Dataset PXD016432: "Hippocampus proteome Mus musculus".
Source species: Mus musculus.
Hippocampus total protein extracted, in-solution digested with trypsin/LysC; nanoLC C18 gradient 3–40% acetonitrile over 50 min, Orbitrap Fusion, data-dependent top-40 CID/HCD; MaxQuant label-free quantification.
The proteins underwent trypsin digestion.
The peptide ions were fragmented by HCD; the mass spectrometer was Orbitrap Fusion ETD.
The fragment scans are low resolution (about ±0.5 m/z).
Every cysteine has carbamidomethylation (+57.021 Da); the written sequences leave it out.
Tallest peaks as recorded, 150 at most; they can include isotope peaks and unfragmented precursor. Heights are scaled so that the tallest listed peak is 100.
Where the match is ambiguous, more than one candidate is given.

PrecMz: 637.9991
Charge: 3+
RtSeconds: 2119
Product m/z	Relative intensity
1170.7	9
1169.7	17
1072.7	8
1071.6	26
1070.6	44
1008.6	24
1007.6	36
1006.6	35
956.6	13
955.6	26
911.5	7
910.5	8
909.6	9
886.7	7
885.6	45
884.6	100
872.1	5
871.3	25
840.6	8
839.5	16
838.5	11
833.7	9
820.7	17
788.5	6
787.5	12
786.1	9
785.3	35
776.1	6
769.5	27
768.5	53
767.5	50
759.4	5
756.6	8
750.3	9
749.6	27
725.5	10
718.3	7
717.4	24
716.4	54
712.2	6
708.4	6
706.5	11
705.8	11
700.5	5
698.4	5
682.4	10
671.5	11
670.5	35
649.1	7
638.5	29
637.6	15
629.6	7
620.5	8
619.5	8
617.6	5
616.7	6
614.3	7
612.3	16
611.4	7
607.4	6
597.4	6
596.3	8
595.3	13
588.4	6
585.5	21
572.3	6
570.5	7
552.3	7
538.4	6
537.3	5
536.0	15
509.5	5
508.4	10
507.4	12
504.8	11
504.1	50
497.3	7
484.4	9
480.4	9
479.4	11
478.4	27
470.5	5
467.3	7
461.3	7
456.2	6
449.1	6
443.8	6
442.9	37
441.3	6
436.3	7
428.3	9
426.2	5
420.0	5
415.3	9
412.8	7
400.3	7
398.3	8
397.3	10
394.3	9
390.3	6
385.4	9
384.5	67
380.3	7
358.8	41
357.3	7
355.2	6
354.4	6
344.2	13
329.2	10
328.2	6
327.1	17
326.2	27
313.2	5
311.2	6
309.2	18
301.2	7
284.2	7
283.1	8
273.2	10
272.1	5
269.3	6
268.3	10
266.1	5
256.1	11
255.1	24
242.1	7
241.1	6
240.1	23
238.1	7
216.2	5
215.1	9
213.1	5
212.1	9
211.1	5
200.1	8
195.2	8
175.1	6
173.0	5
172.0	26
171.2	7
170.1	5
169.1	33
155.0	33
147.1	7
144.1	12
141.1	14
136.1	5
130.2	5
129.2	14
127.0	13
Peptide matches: {"[Carbamyl]-QTAASAGLVDAPAPSAASRK": "fairly confident, 85%"}
Modifications: carbamylation on the N-terminus | Molecular formula: C79H134N26O29 | Calculated monoisotopic mass: 1910.9810 Da | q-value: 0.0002 | Protein match: Synapsin-2 (Syn2, Q64332) | Organism: Mus musculus | Observed mass: 1910.975 Da | Order not shown by the fragments: S5-A6, G7-L8, S15-A16, S18-R19
Fragment annotation:
* 147.1 = y1+ +K
* 390.3 = y3+ +SR
* 461.3 = y4+ +A
* 619.5 = y6+ +SA
* 716.4 = y7+ +P
* 358.8 = y7++
* 787.5 = y8+ +A
* 394.3 = y8++
* 884.6 = y9+ +P
* 442.9 = y9++
* 955.6 = y10+ +A
* 478.4 = y10++
* 1070.6 = y11+ +D
* 536.0 = y11++
* 1169.7 = y12+ +V
* 585.5 = y12++
* 670.5 = y14++ +GL
* 749.6 = y16++ +SA
* 785.3 = y17++ +A
* 820.7 = y18++ +A
* 871.3 = y19++ +T
* 172.0 = b1+ +[Carbamyl]-Q
* 273.2 = b2+ +T
* 344.2 = b3+ +A
* 415.3 = b4+ +A
* 129.2 = y1-H2O+
* 698.4 = y7-H2O+
* 326.2 = b3-H2O+
* 397.3 = b4-H2O+
* 612.3 = b7-H2O+
* 144.1 = a1+
* 717.4 = y7+ isotope
* 788.5 = y8+ isotope
* 885.6 = y9+ isotope
* 956.6 = y10+ isotope
* 1071.6 = y11+ isotope
* 1170.7 = y12+ isotope